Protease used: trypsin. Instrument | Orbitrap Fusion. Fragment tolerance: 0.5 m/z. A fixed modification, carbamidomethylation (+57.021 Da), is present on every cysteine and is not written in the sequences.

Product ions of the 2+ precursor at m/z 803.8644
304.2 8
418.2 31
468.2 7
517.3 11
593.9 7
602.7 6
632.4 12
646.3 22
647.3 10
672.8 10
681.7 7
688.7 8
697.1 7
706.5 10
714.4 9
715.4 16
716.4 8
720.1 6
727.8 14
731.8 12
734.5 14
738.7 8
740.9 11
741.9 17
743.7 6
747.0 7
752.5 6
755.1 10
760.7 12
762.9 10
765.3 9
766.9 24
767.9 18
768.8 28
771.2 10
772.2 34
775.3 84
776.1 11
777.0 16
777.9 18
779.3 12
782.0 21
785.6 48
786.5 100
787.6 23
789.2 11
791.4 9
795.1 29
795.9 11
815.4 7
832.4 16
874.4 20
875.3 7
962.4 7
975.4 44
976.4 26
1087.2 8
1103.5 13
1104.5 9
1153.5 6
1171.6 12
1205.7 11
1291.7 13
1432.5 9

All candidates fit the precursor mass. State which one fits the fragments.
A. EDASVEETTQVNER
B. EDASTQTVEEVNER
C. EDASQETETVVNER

EDASTQTVEEVNER, option B. Count of matched b and y ions: 11 for A, 14 for B and 8 for C.

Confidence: 0.99
Explained peaks: 304.2 y(2), 418.2 y(3), 517.3 y(4), 646.3 y(5), 775.3 y(6), 874.4 y(7), 975.4 y(8), 1103.5 y(9), 602.7 y(10) 2+, 1291.7 y(11), 681.7 y(12) 2+, 632.4 b(6), 832.4 b(8), 1432.5 b(13), 593.9 y(10)-H2O 2+, 715.4 b(7)-H2O, 815.4 b(8)-NH3, 1171.6 b(11)-H2O, 795.1 p-H2O 2+, 647.3 y(5) isotope, 776.1 y(6) isotope, 875.3 y(7) isotope, 976.4 y(8) isotope, 1104.5 y(9) isotope